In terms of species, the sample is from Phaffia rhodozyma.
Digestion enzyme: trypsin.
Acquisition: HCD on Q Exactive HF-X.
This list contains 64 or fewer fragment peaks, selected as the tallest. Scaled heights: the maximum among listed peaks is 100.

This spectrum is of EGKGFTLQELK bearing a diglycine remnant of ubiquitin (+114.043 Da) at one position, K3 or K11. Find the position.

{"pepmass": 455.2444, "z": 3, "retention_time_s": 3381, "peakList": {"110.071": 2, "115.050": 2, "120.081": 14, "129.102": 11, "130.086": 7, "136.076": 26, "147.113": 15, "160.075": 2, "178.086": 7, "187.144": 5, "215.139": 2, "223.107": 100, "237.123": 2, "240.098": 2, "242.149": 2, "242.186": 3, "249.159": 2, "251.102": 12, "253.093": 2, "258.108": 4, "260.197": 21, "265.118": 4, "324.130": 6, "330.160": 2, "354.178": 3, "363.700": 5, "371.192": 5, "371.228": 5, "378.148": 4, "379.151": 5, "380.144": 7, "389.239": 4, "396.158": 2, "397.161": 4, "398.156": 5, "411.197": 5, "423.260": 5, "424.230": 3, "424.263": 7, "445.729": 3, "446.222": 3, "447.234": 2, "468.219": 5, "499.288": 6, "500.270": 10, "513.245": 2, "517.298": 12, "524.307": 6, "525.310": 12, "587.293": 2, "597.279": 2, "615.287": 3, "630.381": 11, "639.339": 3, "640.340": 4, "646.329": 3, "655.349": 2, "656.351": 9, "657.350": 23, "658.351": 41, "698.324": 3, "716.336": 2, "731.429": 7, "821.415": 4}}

The site is K3, and the peptide is written EGK[GG]GFTLQELK. There is a fit between y1+ at 147.113, y2+ at 260.197 and y4+ at 517.298 and K3, and none between y1+ at 147.113, y2+ at 260.197 and y4+ at 517.298 and K11.

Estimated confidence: 0.99
Interpreted peaks: 147.113 -> y1+, 260.197 -> y2+, 389.239 -> y3+, 517.298 -> y4+, 630.381 -> y5+, 731.429 -> y6+, 129.102 -> y1-H2O+, 130.086 -> y1-NH3+, 242.186 -> y2-H2O+, 371.228 -> y3-H2O+, 499.288 -> y4-H2O+, 500.270 -> y4-NH3+, 411.197 -> b3-H2O+, 468.219 -> b4-H2O+, 615.287 -> b5-H2O+, 716.336 -> b6-H2O+, 371.192 -> internal-LQE, 447.234 -> internal-K[GG]GF, 120.081 -> imm. F